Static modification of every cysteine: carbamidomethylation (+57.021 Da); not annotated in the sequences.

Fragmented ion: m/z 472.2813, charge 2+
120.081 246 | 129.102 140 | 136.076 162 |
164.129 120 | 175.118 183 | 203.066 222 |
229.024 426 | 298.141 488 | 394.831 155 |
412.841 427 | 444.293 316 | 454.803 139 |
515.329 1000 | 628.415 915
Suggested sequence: DSLIAGVIR
Posterior probability: 99%
Close rivals: nothing close
Calculated monoisotopic mass: 942.5498 Da
Share of listed intensity explained: 63%
Bond coverage: 5 of 8
Measured neutral mass: 942.548 Da
Order taken from the database: D1-S2, G6-I8
Fragment ions:
120.081 246 <?> | 129.102 140 <?> | 136.076 162 <?> |
164.129 120 <?> | 175.118 183 <y_1> | 203.066 222 <b_2> |
229.024 426 <?> | 298.141 488 <b_3-H2O> | 394.831 155 <?> |
412.841 427 <?> | 444.293 316 <y_4> | 454.803 139 <?> |
515.329 1000 <y_5> | 628.415 915 <y_6>

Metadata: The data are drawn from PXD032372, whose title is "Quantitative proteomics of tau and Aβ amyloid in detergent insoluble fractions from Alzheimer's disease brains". Organism: Homo sapiens. Sample details: material: frontal cortex; clinical group: Alzheimer's disease. For digestion, trypsin was used. Acquisition: HCD on Orbitrap Eclipse.